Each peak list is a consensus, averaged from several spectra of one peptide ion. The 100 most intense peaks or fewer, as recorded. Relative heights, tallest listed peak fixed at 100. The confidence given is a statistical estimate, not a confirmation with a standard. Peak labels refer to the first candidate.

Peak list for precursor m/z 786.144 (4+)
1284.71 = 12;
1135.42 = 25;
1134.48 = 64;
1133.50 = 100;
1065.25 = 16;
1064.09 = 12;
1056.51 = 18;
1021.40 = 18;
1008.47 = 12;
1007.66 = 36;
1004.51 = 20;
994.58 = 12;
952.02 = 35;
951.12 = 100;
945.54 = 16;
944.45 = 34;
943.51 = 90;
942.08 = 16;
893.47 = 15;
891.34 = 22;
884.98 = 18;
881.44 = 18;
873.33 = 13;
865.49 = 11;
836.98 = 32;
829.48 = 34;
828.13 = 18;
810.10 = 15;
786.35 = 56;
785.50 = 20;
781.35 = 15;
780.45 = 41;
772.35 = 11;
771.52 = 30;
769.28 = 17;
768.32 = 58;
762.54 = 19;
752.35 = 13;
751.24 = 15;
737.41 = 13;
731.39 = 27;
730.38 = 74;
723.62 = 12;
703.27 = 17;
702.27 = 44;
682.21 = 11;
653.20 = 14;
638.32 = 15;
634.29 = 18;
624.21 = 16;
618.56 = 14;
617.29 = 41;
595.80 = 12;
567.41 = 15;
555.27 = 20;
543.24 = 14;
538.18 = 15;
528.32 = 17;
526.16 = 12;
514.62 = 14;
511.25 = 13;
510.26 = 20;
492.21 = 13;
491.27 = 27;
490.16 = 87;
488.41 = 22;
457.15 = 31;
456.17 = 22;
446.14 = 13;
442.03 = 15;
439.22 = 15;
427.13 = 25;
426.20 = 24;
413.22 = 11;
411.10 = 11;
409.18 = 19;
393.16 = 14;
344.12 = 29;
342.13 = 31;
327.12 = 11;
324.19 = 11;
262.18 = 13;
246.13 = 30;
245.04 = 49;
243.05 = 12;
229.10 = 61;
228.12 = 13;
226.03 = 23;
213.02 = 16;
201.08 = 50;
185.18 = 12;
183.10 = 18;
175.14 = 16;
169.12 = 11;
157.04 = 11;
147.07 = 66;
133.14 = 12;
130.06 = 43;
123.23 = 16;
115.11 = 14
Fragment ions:
147.07,y1+ +Q
246.13,y2+ +V
393.16,y3+ +M(+15.99)
490.16,y4+ +P
702.27,y6+ +PD
873.33,y8+ +GN
324.19,b3+ +LPL
510.26,b4+ +W
891.34,b7+ +HDE
1004.51,b8+ +L
1133.50,b9+ +E
567.41,b9++
780.45,b13++
836.98,b14++ +L
893.47,b15++ +L
951.12,b16++ +D
1007.66,b17++ +I
1064.09,b18++ +L
130.06,y1-NH3+
228.12,y2-H2O+
942.08,b16-H2O++
183.10,a2+
491.27,y4+ iso1
703.27,y6+ iso1
1134.48,b9+ iso1
Match: LPLWHDELEPQNSLLDILAAGNPDPM(+15.99)VQ (confidence 0.99)
Modifications: oxidation on M26; Formula: C140H217N35O45S; Explained intensity: 35%; Order not fixed by the main ion series: L1-L3, H5-E7, P10-S13, G21-N22, P23-D24

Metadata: The sample was prepared from Zea mays. Precursors were fragmented using HCD. MS2 resolution: low (0.5 m/z tolerance).